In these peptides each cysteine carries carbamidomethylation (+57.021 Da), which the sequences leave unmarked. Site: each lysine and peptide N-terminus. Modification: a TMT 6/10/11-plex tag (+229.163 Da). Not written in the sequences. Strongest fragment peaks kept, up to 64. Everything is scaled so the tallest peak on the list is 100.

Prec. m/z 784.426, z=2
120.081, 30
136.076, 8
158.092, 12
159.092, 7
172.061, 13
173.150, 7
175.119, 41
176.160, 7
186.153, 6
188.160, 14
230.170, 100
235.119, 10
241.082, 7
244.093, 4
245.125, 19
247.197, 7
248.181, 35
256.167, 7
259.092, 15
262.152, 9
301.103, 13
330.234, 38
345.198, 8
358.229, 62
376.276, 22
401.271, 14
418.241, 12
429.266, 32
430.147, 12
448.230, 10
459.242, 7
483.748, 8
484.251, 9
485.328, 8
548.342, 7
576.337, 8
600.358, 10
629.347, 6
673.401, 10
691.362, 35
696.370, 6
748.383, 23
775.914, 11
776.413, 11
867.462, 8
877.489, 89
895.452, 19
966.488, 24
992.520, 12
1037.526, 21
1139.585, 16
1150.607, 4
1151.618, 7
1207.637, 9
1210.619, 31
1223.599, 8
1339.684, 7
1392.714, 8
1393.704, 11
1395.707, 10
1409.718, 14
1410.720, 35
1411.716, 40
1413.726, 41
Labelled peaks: immonium F (120.081) | y1-NH3 (158.092) | y1 (175.119) | intact tag (230.170) | y2-NH3 (245.125) | internal-AAL (256.167) | y2 (262.152) | a1 (330.234) | b1 (358.229) | a2 (401.271) | y4 (418.241) | b2 (429.266) | a3 (548.342) | b3 (576.337) | y7 (673.401) | b4 (691.362) | b5 (748.383) | parent-NH3^2 (775.914) | parent-NH3^2 13C (776.413) | a6 (867.462) | y9 (877.489) | b6 (895.452) | b7 (966.488) | y10 (992.520) | b8 (1037.526) | y11 (1139.585) | b9 (1150.607) | b10 (1207.637) | y12 (1210.619)
Best match: QAFDGFAALGVSR (confidence 99%)
Theoretical neutral mass: 1566.8357 Da | From protein: EH domain-binding protein 1-like protein 1 (EHBP1L1, Q8N3D4) | Location: 1100-1112 | Protein's organism: Homo sapiens | Stretches of unproven order: none

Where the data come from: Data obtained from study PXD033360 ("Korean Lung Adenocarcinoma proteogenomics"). organism=Homo sapiens. Proteolysis: trypsin. MS2 spectra: HCD, acquired on Q Exactive.